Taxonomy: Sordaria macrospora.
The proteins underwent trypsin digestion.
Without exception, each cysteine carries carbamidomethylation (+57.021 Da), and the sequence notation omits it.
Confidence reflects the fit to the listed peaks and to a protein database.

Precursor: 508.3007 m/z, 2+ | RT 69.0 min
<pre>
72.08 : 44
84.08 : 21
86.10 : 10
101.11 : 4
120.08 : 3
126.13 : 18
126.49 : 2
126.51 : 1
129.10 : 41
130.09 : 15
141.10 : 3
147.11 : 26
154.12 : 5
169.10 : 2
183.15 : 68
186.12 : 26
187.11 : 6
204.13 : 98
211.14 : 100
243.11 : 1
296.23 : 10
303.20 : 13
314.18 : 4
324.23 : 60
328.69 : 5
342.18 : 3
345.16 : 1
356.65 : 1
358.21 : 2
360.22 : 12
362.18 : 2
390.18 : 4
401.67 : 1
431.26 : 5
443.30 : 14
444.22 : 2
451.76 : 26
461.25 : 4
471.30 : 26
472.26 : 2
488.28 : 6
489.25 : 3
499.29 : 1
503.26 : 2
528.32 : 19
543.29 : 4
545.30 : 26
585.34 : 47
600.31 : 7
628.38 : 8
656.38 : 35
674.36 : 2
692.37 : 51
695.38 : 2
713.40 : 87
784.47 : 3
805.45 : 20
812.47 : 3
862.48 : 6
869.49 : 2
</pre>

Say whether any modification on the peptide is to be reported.
Affirmative: oxidation on M3.

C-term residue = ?
That is lysine (K).

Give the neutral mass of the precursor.
Take the m/z, subtract 1.00728, multiply what remains by 2, and you get 1014.587 Da.

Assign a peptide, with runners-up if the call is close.
1. KGM[Oxidation]VLAVPGK (good)

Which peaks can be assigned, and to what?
{"72.08": "imm(V)", "84.08": "imm(K-NH3)", "86.10": "imm(L/I)", "101.11": "a1+", "129.10": "y1-H2O+", "130.09": "y1-NH3+", "147.11": "y1+", "169.10": "b2-NH3+", "186.12": "b2+", "187.11": "y2-NH3+", "204.13": "y2+", "358.21": "b7++", "471.30": "y5+", "499.29": "precursor-H2O++", "812.47": "b8+", "869.49": "b9+"}

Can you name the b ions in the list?
b2, b7, b8 and b9.

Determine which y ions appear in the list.
y1, y2 and y5.

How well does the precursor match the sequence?
The calculated value is m/z 508.3021, and the resulting error is -2.7 ppm.

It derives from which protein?
Tr-type G domain-containing protein (SMACR_04878, A0A8S8ZWD7), residues 722 to 731.